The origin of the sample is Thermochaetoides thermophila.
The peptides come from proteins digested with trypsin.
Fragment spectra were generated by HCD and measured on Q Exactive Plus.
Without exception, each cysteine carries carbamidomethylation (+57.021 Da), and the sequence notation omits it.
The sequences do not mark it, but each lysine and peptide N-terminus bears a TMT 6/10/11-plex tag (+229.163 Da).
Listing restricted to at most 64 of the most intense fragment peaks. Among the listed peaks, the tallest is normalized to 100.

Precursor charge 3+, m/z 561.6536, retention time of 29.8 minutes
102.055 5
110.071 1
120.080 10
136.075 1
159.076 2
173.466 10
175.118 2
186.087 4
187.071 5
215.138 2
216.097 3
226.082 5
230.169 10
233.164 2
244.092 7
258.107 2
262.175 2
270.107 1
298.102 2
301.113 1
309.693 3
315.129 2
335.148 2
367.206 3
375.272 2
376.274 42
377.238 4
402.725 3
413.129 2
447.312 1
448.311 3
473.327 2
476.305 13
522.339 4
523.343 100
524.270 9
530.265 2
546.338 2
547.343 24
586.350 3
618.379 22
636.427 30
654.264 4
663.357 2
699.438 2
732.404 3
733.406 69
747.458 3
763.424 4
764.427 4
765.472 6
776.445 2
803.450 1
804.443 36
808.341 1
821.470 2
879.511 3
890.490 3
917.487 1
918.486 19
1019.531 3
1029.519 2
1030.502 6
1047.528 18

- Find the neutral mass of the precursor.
  Neutral mass = 3 × (m/z − 1.00728) = 1681.939 Da.

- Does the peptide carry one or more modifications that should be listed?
  No, there is none to report.

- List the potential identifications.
    FVAADANELFK (confidence 0.99)

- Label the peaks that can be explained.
  376.274 → y1
523.343 → y2
262.175 → y2++
636.427 → y3
765.472 → y4
879.511 → y5
377.238 → b1
476.305 → b2
547.343 → b3
618.379 → b4
733.406 → b5
804.443 → b6
918.486 → b7
1047.528 → b8
747.458 → y4-H2O
1029.519 → b8-H2O
1030.502 → b8-NH3
448.311 → a2
776.445 → a6
890.490 → a7
1019.531 → a8
159.076 → int AD-CO
186.087 → int AN
187.071 → int AD
216.097 → int NE-CO
226.082 → int NE-H2O
244.092 → int NE
258.107 → int AAD
301.113 → int DAN
315.129 → int ANE
102.055 → imm(E)
120.080 → imm(F)
230.169 → cleaved tag

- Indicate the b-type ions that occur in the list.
  b1, b2, b3, b4, b5, b6, b7 and b8.

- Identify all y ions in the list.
  y1, y2, y3, y4 and y5.